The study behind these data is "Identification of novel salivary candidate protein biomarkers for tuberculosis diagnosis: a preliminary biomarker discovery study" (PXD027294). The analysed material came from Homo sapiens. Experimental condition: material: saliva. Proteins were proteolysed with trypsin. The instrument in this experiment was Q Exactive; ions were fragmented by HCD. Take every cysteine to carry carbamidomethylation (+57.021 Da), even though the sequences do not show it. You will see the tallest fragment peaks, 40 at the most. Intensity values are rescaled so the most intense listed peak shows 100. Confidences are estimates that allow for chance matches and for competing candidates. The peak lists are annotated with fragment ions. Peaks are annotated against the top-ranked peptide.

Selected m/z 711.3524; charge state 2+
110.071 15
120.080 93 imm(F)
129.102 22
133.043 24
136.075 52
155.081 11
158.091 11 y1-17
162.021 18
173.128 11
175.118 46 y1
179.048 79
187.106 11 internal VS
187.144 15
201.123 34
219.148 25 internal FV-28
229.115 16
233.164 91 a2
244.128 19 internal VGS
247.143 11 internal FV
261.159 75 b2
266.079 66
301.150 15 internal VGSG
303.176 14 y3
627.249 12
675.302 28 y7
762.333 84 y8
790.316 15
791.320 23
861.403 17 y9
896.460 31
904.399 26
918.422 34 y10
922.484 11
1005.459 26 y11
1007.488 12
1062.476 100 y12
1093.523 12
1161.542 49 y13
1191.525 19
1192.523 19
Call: LFVGSGVSGGEEGAR [99%]
PTMs: none
Molecular formula: C60H96N18O22
Intensity explained: 58%
Bond coverage: 9 of 14
Observed mass: 1420.690 Da
Peptide ends: one end was not made by the enzyme